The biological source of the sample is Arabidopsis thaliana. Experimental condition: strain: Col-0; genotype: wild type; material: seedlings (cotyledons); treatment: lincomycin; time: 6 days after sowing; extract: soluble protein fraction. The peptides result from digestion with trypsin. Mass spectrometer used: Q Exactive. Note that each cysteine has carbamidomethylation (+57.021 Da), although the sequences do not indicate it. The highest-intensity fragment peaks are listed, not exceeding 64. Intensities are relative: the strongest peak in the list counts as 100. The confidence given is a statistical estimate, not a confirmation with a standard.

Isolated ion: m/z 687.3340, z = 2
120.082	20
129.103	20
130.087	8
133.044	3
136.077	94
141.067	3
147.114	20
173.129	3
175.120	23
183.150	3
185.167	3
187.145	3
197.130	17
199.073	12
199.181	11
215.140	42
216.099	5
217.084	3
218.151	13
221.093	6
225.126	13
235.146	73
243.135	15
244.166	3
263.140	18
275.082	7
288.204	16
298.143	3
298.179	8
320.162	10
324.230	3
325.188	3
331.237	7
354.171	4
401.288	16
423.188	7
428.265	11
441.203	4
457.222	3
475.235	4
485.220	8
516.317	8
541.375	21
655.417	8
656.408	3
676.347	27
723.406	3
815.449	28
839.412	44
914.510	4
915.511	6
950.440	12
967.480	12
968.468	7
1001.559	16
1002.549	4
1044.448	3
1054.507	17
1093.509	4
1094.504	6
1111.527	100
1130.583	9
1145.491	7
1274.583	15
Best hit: VYGSQYCDILR, probability 0.99
Modifications: only the fixed ones
Formula: C60H92N16O19S
Calculated monoisotopic mass: 1372.6445 Da
Share of listed intensity explained: 56%
Bond coverage: 10 of 10
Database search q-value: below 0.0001
Order not shown by the fragments: none
Annotated peaks: 175.120 (y1), 288.204 (y2), 401.288 (y3), 516.317 (y4), 676.347 (y5), 839.412 (y6), 967.480 (y7), 1054.507 (y8), 1111.527 (y9), 1274.583 (y10), 263.140 (b2), 320.162 (b3), 950.440 (y7-NH3), 475.235 (y7-H2O(2+)), 1093.509 (y9-H2O), 1094.504 (y9-NH3), 235.146 (a2), 216.099 (internal-SQ), 221.093 (internal-YG), 133.044 (imm C(cam)), 136.077 (imm Y)